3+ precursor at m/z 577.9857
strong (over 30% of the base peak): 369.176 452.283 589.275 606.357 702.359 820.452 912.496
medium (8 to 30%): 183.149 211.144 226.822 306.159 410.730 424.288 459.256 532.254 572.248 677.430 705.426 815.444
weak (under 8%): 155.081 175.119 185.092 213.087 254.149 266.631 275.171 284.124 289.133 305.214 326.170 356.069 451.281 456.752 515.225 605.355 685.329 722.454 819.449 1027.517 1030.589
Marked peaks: 175.12 = y1 | 306.16 = y2 | 532.25 = y4 | 266.63 = y4²⁺ | 589.28 = y5 | 702.36 = y6 | 815.44 = y7 | 912.50 = y8 | 456.75 = y8²⁺ | 1027.52 = y9 | 452.28 = b1 | 606.36 = b3 | 705.43 = b4 | 820.45 = b5 | 1030.59 = b7 | 289.13 = y2-NH3 | 515.23 = y4-NH3 | 572.25 = y5-NH3 | 685.33 = y6-NH3 | 424.29 = a1 | 677.43 = a4 | 155.08 = int. PG | 183.15 = int. PL-CO | 185.09 = int. DP-CO | 211.14 = int. PL | 213.09 = int. DP | 254.15 = int. PGV | 284.12 = int. GPE | 326.17 = int. DPL | 369.18 = int. PGVD | 305.21 = whole tag
ID: (tmtpro)-FPGVDPLLGPEMR
Assignment confidence: very strong, 99%
Runners-up: none found
Formula: C73[13C]7H127N17[15N]2O21S; Mass error: +0.1 ppm; Intensity explained: 92%; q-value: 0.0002; Precursor neutral mass: 1730.935 Da; Order taken from the database: P2-G3, P10-E11

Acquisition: Proteins were proteolysed with trypsin. Instrument of acquisition: Orbitrap Fusion Lumos.